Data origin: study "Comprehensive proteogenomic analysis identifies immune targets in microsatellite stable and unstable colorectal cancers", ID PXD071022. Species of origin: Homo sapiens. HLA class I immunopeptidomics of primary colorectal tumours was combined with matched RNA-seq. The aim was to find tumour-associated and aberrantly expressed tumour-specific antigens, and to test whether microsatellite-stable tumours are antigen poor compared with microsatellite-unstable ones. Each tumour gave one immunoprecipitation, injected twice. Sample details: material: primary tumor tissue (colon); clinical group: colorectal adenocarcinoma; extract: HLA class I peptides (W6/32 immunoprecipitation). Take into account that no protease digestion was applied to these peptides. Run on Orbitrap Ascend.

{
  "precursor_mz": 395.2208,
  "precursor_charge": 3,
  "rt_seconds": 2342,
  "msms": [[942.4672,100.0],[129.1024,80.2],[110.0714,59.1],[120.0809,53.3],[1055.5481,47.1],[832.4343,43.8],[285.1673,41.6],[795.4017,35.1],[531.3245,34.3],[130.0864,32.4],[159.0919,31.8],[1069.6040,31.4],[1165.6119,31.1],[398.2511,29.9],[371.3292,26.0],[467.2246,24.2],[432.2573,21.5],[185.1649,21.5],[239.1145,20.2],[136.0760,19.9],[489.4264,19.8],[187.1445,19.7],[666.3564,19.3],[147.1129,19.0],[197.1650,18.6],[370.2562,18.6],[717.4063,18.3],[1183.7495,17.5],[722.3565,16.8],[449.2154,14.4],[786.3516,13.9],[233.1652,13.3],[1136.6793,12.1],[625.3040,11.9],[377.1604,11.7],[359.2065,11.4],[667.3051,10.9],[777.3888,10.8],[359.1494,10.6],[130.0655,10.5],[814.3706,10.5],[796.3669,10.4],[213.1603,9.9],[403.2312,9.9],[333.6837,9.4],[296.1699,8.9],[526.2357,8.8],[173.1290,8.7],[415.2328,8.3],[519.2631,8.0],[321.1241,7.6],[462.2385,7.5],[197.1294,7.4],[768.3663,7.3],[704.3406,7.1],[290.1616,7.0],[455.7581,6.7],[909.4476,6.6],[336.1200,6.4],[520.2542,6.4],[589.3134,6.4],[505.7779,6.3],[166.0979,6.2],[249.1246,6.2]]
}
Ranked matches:
1) KIFESRFEK [near certain]
Formula: C55H86N14O15
Monoisotopic mass: 1182.6397 Da
Mass error: +0.7 ppm
Backbone bonds with an ion: 6 of 8
Protein's organism: Homo sapiens
Order taken from the database: R6-E8
Assigned peaks: 147.1129 = y1 | 290.1616 = y4++ | 666.3564 = y5 | 333.6837 = y5++ | 795.4017 = y6 | 942.4672 = y7 | 1055.5481 = y8 | 129.1024 = y1-H2O | 130.0864 = y1-NH3 | 130.0655 = y2-NH3++ | 777.3888 = y6-H2O | 520.2542 = int(FESR) | 120.0809 = Imm-F
Probable second peptide in the scan: HTIDWVREK (3+, m/z 395.21): 239.1145 = b2 | 432.2573 = y3 | 467.2246 = b4 | 531.3245 = y4 | 717.4063 = y5 | 832.4343 = y6